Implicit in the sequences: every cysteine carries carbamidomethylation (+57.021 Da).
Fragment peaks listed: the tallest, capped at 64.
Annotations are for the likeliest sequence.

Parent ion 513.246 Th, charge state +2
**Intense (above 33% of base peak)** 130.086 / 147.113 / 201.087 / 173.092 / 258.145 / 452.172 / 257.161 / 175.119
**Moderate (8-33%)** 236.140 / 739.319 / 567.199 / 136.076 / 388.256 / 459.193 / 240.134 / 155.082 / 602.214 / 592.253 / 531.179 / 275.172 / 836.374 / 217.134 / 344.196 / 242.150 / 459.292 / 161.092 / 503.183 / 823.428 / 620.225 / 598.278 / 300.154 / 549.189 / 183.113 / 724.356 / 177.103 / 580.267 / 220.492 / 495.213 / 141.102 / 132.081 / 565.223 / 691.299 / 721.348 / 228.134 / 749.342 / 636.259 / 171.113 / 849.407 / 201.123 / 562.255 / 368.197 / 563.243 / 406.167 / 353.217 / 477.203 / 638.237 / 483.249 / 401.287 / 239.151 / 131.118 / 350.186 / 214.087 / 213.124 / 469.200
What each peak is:
y1-17 130.086
y1 147.113
a2 173.092
b2 201.087
internal-VQ 228.134
internal-LQ 242.150
y2-18 257.161
y2-17 258.145
y2 275.172
b3 300.154
y3 388.256
internal-QD(+23.96)AL 452.172
y4 459.292
b5-18 549.189
b5 567.199
y5-18 580.267
y5 598.278
b6-18 620.225
b6 638.237
Potential peptides:
- AEVQDALQK plus an aluminium ion in place of three protons (+23.958 Da), site not determined (confidence 0.90)
Source protein: C4a anaphylatoxin (LOC100059239, A0A9L0R7H5)
Protein positions: 317-325
Taxon: Equus caballus
Measured neutral mass: 1024.477 Da

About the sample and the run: The material is from Equus caballus. Sample conditions: material: synovial fluid; health: healthy; collection: post mortem, abattoir; extract: ProteoMiner low-abundance protein enrichment, on-bead tryptic digest. enzyme=trypsin. Mass spectrometer: Q Exactive.